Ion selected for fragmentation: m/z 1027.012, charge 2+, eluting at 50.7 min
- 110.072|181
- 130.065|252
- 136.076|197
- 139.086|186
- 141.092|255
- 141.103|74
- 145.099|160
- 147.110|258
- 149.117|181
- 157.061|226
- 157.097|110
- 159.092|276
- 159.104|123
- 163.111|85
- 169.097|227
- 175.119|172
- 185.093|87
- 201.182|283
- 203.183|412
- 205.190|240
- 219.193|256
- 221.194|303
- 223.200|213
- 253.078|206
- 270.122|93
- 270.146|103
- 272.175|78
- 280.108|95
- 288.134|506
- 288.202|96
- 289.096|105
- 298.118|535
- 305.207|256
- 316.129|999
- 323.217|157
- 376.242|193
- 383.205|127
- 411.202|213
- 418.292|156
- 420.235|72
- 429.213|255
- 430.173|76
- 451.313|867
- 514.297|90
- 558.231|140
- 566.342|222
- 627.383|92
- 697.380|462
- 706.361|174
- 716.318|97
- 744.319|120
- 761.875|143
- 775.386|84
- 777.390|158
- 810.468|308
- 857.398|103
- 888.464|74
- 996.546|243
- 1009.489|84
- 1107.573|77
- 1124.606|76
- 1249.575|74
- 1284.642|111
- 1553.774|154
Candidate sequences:
- EWIAPATC[Carbamidomethyl]QWIMDK[iTRAQ8plex], 99%
Theoretical neutral mass: 2052.0116 Da; Intensity explained: 47%; Backbone bonds with an ion: 10 of 13; From protein: Carboxypeptidase A2-like (C7M84_015306, A0A423U9K3); Taxon: Penaeus vannamei; Order not fixed by the main ion series: E1-W2, P5-T7
Interpreted peaks:
y(1) 451.31
y(2) 566.34
y(3) 697.38
y(4) 810.47
y(5) 996.55
y(6) 1124.61
y(7) 1284.64
y(10) 1553.77
y(10)(2+) 777.39
b(2) 316.13
b(3) 429.21
y(6)-NH3 1107.57
b(2)-H2O 298.12
b(3)-H2O 411.20
a(2) 288.13
AP-CO internal 141.10
AP internal 169.10
PAT internal 270.15
C[Carbamidomethyl]Q internal 289.10
PATC[Carbamidomethyl] internal 430.17
PATC[Carbamidomethyl]Q internal 558.23
imm(W) 159.09

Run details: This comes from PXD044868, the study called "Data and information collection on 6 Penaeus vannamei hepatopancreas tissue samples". Species: Penaeus vannamei. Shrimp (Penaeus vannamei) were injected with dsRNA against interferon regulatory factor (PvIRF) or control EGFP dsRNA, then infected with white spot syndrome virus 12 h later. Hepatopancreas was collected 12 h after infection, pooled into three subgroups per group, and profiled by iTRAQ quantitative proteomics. Experimental condition: material: hepatopancreas; treatment: white spot syndrome virus infection; time: 12 h post infection. The peptides come from proteins digested with trypsin. Data were collected on Q Exactive HF.